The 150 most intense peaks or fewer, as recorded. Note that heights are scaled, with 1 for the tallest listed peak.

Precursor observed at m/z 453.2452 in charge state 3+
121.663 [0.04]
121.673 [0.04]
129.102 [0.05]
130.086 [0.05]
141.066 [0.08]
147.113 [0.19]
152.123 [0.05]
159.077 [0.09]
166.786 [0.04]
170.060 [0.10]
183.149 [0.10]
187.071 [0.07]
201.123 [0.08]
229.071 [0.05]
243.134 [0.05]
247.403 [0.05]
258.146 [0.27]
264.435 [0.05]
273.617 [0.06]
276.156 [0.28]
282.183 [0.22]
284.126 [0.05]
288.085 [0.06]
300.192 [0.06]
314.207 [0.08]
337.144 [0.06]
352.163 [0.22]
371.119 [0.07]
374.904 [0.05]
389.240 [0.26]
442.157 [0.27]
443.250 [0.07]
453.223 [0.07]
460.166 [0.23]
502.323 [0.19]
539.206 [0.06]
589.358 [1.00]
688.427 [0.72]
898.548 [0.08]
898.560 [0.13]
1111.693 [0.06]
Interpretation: ADDGTPLVSLLEK
Certainty: 0.99
Other possibilities: -
PTMs: none
Theoretical neutral mass: 1356.7137 Da
Intensity explained: 77%
Backbone bonds with an ion: 8 of 12
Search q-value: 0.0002
Precursor neutral mass: 1356.714 Da
Order taken from the database: A1-D2, D3-T5, P6-L7
Identified fragments:
m/z 129.102: y(1)-H2O
m/z 130.086: y(1)-NH3
m/z 147.113: y(1)
m/z 159.077: a(2)
m/z 187.071: b(2)
m/z 201.123: internal-SL
m/z 243.134: internal-LE
m/z 258.146: y(2)-H2O
m/z 276.156: y(2)
m/z 282.183: internal-LVS-H2O
m/z 288.085: internal-DDG
m/z 300.192: internal-LVS
m/z 314.207: internal-SLL
m/z 389.240: y(3)
m/z 442.157: b(5)-H2O
m/z 443.250: internal-SLLE
m/z 460.166: b(5)
m/z 502.323: y(4)
m/z 539.206: b(6)-H2O
m/z 589.358: y(5)
m/z 688.427: y(6)
m/z 898.560: y(8)

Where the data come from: The study's record names Spodoptera frugiperda and Trichoplusia ni. Conditions of this sample: strain: High Five; material: cells; extract: tryptic peptides, high pH reversed-phase prefractionated; method: MaxQuant Andromeda peak list, HCD FTMS. Proteolysis was carried out with trypsin. Note that fragments of known charge are reported as if singly charged.